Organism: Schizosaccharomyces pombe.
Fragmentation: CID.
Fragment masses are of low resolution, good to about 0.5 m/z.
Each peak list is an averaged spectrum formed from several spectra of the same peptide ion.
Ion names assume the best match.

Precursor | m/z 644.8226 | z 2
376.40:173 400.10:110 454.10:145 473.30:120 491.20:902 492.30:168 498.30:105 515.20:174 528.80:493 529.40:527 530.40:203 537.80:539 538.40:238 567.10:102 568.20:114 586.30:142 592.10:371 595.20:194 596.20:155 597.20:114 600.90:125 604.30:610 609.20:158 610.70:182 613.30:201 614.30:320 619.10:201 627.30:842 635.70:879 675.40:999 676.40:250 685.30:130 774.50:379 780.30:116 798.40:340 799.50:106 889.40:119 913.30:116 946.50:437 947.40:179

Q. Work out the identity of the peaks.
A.
  491.20 y4+
  604.30 y5+
  675.40 y6+
  774.50 y7+
  889.40 y8+
  946.50 y9+
  537.80 y10++
  400.10 b4+
  515.20 b5+
  614.30 b6+
  685.30 b7+
  798.40 b8+
  913.30 b9+
  635.70 p-H2O++
  492.30 y4+ isotope
  676.40 y6+ isotope
  799.50 b8+ isotope
  947.40 y9+ isotope

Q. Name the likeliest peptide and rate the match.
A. VDQGDVAIDTQK [99%]

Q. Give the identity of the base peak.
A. m/z: 675.40 | Ion: y6+ | Description: the last 6 residues (AIDTQK), charge 1+

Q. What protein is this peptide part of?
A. tRNA (adenine(58)-N(1))-methyltransferase non-catalytic subunit trm6 (gcd10, Q9HGL4), residues 378 to 389.